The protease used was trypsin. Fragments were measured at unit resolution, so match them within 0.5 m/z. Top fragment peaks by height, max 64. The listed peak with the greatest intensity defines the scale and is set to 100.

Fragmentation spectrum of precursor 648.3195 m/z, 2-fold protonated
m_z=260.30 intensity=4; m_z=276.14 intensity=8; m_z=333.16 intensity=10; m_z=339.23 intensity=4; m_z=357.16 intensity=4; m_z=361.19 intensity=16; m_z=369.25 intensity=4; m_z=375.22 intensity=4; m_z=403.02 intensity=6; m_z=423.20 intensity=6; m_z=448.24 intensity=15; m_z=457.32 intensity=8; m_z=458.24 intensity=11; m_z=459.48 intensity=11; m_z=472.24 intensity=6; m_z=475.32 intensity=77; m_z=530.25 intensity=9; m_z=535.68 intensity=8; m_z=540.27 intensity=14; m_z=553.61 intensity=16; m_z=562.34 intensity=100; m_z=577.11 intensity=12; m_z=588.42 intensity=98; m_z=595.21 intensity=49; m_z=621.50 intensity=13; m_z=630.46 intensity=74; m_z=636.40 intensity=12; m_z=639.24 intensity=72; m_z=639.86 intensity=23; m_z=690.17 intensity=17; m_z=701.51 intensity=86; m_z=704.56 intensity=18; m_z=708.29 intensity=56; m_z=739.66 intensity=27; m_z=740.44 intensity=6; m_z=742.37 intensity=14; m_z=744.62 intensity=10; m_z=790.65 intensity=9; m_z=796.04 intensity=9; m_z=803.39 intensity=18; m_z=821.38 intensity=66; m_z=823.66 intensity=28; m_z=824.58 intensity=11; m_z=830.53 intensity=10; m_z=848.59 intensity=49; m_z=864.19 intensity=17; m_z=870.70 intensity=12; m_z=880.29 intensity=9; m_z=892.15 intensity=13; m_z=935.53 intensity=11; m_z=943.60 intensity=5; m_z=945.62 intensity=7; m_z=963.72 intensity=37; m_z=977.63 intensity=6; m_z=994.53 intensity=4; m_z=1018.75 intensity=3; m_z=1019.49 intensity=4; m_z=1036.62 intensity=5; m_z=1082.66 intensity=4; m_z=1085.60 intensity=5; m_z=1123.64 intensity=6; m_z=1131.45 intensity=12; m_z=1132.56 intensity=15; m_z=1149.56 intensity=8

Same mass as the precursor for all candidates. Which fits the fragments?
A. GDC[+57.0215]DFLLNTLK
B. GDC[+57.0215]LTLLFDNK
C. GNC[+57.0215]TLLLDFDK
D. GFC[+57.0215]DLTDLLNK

It's A: GDC[+57.0215]DFLLNTLK.

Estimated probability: 0.99
Matched peaks: 260.30 y2; 361.19 y3; 475.32 y4; 588.42 y5; 701.51 y6; 848.59 y7; 963.72 y8; 1123.64 y9; 562.34 y9^2+; 333.16 b3; 448.24 b4; 595.21 b5; 708.29 b6; 821.38 b7; 935.53 b8; 1036.62 b9; 1149.56 b10; 457.32 y4-18; 458.24 y4-17; 830.53 y7-18; 945.62 y8-18; 577.11 b5-18; 803.39 b7-18; 1019.49 b9-17; 1132.56 b10-17; 639.24 p-18^2+